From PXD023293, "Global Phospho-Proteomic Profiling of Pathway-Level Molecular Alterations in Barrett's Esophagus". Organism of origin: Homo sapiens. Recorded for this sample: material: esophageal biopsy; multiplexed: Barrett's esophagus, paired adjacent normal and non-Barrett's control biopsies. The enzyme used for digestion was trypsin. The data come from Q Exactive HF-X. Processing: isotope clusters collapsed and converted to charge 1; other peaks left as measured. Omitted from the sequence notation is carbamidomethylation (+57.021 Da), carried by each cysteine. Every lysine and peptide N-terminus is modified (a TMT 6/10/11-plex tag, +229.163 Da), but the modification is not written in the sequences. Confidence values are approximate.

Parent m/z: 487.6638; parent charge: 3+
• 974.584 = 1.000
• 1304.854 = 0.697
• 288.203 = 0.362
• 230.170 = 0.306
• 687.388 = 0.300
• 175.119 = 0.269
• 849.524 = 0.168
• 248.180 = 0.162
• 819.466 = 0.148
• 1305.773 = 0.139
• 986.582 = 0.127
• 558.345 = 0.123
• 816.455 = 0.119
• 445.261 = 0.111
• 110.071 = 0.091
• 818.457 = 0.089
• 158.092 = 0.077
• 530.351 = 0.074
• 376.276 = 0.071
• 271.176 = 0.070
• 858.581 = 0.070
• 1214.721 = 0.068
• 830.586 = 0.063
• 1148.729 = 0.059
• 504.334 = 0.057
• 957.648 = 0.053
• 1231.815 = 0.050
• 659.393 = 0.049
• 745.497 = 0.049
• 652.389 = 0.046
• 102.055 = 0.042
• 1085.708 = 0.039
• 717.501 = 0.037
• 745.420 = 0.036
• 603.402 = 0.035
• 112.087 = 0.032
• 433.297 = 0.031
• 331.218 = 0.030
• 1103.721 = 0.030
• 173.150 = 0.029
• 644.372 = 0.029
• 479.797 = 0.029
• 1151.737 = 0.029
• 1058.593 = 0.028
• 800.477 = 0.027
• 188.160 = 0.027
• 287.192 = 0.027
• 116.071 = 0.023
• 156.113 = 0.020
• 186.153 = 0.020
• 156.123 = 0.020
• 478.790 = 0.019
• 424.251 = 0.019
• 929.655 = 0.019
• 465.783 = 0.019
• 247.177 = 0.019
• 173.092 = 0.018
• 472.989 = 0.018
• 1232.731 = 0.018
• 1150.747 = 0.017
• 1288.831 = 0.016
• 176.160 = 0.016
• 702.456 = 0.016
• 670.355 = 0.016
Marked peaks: 376.28 [y(1)] | 504.33 [y(2)] | 603.40 [y(3)] | 287.19 [b(1)] | 745.50 [b(3)] | 858.58 [b(4)] | 957.65 [b(5)] | 1085.71 [b(6)] | 717.50 [a(3)] | 830.59 [a(4)] | 929.66 [a(5)] | 230.17 [intact tag]
ID: GKTLVQK - fairly high, 90%
Molecular formula: C58[13C]12H124N13[15N]3O16
Monoisotopic mass: 1459.9695 Da
Mass error: +0.1 ppm
Share of listed intensity explained: 14%
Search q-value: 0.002
From protein: Protein kinase C delta type (PRKCD, Q05655)
Protein positions: 41-47
Protein's organism: Homo sapiens
Stretches of unproven order: K2-T3